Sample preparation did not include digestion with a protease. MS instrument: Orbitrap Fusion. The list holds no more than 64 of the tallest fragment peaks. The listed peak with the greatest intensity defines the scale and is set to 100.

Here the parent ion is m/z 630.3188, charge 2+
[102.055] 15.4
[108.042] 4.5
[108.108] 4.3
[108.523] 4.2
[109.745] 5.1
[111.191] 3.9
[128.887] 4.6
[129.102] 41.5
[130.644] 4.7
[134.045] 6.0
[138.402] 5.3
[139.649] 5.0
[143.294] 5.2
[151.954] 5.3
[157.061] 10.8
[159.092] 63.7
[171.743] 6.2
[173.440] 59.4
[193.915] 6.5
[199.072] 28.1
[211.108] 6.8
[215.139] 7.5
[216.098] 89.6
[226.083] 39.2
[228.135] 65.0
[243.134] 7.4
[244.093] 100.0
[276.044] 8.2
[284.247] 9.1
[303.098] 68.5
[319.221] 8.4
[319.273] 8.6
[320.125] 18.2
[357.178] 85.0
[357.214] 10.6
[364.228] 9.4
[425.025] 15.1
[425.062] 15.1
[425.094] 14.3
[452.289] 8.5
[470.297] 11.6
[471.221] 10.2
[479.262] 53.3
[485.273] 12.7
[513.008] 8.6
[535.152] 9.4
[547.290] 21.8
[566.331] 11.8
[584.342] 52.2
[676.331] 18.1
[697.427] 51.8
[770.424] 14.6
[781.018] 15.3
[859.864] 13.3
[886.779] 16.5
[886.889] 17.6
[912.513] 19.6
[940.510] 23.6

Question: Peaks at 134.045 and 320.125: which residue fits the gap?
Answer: A difference of 186.080 is observed; it matches tryptophan (W), residue mass 186.079.

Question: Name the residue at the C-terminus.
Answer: Aspartate, D.

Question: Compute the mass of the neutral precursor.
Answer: 1258.623 Da; that is (m/z − 1.00728) times 2.

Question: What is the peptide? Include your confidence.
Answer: {"NEINLEKVWD": 0.99}

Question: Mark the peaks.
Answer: 244.093 b2+; 216.098 a2+; 357.178 b3+; 159.092 imm W; 226.083 b2-H2O+; 940.510 b8+; 547.290 y4+; 912.513 a8+; 320.125 y2+; 676.331 y5+; 102.055 imm E; 485.273 int(NLEK); 470.297 int(LEKV); 357.214 int(EKV); 471.221 b4+; 134.045 y1+